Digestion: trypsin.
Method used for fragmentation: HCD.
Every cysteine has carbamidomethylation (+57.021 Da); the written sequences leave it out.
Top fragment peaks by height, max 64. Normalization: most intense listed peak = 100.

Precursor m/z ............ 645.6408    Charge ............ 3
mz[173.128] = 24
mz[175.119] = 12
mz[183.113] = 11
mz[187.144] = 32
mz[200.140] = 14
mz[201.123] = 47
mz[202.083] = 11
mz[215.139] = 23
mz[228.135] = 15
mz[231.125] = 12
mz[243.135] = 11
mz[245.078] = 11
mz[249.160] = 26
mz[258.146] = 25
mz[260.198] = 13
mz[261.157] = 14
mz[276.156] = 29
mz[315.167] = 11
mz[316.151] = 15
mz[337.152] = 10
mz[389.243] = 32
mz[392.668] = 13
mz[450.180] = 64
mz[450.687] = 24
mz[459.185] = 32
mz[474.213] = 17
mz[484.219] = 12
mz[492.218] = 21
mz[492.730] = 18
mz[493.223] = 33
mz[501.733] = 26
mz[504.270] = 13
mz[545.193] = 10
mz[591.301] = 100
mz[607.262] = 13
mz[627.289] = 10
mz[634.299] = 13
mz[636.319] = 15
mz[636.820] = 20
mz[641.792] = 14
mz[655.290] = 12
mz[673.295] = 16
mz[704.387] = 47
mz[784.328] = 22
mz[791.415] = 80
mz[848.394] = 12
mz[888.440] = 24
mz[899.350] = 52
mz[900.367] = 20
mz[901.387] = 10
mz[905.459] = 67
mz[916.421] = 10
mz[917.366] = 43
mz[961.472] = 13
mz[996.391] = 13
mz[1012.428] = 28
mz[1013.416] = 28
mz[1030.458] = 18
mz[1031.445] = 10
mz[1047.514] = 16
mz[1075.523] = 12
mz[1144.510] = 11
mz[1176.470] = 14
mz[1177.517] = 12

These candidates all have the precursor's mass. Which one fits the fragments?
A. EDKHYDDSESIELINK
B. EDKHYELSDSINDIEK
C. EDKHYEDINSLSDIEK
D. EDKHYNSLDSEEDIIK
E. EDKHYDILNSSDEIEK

(C)

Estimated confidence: 0.99
Ions assigned: 173.128 is internal SL-CO; 183.113 is internal SL-H2O; 200.140 is internal IN-CO; 201.123 is internal SL; 202.083 is internal NS; 215.139 is internal IE-CO; 228.135 is internal IN; 243.135 is internal IE; 245.078 is b2; 258.146 is y2-H2O; 276.156 is y2; 315.167 is internal INS; 316.151 is internal LSD; 337.152 is b5++; 389.243 is y3; 392.668 is b6-H2O++; 450.180 is b7-H2O++; 459.185 is b7++; 492.218 is b4-H2O; 504.270 is y4; 591.301 is y5; 607.262 is b10-H2O++; 655.290 is b5-H2O; 673.295 is b5; 704.387 is y6; 784.328 is b6-H2O; 791.415 is y7; 888.440 is y8-NH3; 899.350 is b7-H2O; 905.459 is y8; 917.366 is b7; 1012.428 is b8-H2O; 1013.416 is b8-NH3; 1030.458 is b8; 1144.510 is b9